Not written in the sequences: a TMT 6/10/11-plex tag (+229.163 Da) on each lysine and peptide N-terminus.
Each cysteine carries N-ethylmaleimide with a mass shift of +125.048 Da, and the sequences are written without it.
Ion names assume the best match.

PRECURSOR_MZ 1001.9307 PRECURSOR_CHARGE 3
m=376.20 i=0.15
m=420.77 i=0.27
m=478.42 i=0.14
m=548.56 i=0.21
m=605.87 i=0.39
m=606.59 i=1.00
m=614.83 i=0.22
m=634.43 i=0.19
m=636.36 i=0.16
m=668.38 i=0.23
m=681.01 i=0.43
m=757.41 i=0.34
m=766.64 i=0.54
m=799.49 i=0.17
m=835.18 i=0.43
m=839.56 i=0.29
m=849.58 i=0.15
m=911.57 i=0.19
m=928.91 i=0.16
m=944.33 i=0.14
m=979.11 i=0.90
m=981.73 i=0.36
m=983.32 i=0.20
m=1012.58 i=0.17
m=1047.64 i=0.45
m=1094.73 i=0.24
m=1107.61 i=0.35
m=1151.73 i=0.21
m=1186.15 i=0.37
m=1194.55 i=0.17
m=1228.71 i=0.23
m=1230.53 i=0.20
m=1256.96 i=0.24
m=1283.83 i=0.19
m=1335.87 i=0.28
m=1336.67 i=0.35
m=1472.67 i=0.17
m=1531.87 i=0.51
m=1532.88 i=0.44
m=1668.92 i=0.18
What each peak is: y1 (376.20), y3 (548.56), y6 (911.57), y7 (1012.58), y10 (1335.87), y10²⁺ (668.38), y12 (1531.87), y12²⁺ (766.64), b6 (839.56), b11²⁺ (614.83), b13 (1472.67), b15 (1668.92), b15²⁺ (835.18), b20-H2O²⁺ (1094.73), b11 or b22²⁺ (1228.71), y12+i (1532.88)
First choice: GVILNISSASGMLPVPLLTIYSATK
Confidence in the match: 0.90
Intensity explained: 37%; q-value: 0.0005; From protein: Very-long-chain 3-oxoacyl-CoA reductase (Hsd17b12, O70503); Organism: Mus musculus; Measured neutral mass: 3002.770 Da

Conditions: The origin of the sample is Mus musculus. Proteins were cut into peptides with trypsin. Run on LTQ Orbitrap Velos, fragmented with CID. Expect fragment mass errors of up to 0.5 m/z.